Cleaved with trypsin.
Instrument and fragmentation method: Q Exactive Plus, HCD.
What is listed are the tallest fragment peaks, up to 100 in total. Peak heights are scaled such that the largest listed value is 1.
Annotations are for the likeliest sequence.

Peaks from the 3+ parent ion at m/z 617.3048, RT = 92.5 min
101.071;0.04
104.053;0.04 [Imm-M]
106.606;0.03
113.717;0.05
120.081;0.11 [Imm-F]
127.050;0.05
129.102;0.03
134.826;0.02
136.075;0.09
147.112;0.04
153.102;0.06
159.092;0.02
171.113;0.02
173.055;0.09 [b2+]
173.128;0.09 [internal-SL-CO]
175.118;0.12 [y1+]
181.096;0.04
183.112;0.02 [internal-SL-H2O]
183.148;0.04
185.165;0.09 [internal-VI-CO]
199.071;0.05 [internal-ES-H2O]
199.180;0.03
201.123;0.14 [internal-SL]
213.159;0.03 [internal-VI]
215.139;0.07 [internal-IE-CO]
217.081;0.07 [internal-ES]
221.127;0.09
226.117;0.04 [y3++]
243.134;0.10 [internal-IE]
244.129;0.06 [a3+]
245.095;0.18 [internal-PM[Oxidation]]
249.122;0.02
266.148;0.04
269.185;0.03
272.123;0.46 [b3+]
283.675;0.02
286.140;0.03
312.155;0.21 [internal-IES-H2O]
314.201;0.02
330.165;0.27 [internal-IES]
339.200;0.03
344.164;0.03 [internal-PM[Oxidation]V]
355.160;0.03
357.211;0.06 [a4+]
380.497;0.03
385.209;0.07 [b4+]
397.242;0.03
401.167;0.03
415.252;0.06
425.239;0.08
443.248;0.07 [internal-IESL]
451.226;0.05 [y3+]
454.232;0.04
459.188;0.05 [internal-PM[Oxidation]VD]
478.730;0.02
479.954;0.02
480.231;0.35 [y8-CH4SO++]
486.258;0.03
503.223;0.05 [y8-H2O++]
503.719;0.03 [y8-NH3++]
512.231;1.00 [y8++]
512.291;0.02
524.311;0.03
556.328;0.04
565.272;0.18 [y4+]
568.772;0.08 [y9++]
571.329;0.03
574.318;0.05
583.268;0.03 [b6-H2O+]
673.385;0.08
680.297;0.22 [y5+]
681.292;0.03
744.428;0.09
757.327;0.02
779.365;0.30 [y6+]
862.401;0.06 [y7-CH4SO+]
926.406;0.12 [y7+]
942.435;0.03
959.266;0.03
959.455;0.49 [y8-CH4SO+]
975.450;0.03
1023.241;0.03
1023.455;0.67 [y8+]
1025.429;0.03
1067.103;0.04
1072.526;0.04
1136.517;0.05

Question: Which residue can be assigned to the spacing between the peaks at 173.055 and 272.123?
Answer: A difference of 99.068 is observed; it matches valine (V), residue mass 99.068.

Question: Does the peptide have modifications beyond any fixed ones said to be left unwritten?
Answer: Yes, modified as follows: oxidation on M10.

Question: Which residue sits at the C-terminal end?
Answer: Arginine, symbol R.

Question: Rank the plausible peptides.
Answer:
* GDVIESLLPM[Oxidation]VDNFER [0.99]

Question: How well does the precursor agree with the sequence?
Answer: The theoretical m/z is 617.3049, which gives an error of -0.1 ppm.